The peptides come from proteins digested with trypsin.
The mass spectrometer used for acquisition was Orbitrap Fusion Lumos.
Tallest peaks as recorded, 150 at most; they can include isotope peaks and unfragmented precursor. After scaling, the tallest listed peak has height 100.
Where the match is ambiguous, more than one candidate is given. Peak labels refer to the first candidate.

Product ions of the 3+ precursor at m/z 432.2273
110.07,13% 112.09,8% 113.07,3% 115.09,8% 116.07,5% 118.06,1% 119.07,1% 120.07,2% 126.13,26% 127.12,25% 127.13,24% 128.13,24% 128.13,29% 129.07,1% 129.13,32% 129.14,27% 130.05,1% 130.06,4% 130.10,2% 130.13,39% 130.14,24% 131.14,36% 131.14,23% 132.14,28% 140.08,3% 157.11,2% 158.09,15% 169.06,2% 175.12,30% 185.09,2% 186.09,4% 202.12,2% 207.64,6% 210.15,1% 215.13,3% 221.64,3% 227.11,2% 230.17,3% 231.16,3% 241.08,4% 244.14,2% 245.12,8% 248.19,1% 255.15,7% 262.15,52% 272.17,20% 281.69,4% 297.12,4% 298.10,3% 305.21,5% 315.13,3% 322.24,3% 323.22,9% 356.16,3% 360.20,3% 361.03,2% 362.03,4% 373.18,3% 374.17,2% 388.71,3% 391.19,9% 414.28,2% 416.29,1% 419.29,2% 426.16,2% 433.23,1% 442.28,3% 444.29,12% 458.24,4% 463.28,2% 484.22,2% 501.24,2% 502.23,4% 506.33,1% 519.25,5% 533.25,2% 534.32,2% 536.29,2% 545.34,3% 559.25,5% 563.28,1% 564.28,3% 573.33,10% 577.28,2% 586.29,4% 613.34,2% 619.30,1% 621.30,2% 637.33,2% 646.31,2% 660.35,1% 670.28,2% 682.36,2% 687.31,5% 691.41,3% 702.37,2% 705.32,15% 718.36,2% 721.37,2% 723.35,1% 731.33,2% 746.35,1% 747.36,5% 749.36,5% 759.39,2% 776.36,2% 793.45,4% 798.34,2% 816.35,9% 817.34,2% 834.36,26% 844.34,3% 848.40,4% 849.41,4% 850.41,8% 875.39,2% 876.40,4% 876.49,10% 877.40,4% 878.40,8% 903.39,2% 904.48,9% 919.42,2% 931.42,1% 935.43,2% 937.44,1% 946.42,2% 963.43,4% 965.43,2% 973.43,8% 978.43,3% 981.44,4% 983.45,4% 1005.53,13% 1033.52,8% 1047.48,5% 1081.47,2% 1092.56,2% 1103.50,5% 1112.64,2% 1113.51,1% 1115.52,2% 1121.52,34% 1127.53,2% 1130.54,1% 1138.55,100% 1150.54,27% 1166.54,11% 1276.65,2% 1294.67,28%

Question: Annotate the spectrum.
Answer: 175.12 y1 +R | 262.15 y2 +S | 391.19 y3 +E | 519.25 y4 +Q | 705.32 y6 +EG | 834.36 y7 +E | 231.16 b1++ +(+304.21)-R | 360.20 b3++ +EE | 388.71 b4++ +G | 904.48 b5 +Q | 1033.52 b6 +E | 157.11 y1-H2O | 158.09 y1-NH3 | 244.14 y2-H2O | 245.12 y2-NH3 | 373.18 y3-H2O | 374.17 y3-NH3 | 501.24 y4-H2O | 502.23 y4-NH3 | 559.25 y5-NH3 | 687.31 y6-H2O | 816.35 y7-H2O | 817.34 y7-NH3 | 573.33 b2-NH3 | 702.37 b3-NH3 | 759.39 b4-NH3 | 691.41 a3 | 876.49 a5 | 1005.53 a6 | 1294.67 prec | 297.12 int(EGQ-H2O) | 315.13 int(EGQ) | 112.09 immonium R-NH3 | 305.21 cleaved tag | 126.13 tag reporter | 127.12 tag reporter | 127.13 tag reporter | 128.13 tag reporter | 128.13 tag reporter | 129.13 tag reporter | 129.14 tag reporter | 130.13 tag reporter | 130.14 tag reporter | 131.14 tag reporter | 131.14 tag reporter | 132.14 tag reporter

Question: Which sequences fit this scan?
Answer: (+304.21)-REEGQESR
Posterior probability: 0.99
Close rivals: n/a

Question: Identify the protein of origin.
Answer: RNA binding motif protein 6 (Rbm6, S4R1W5), residues 604 to 611.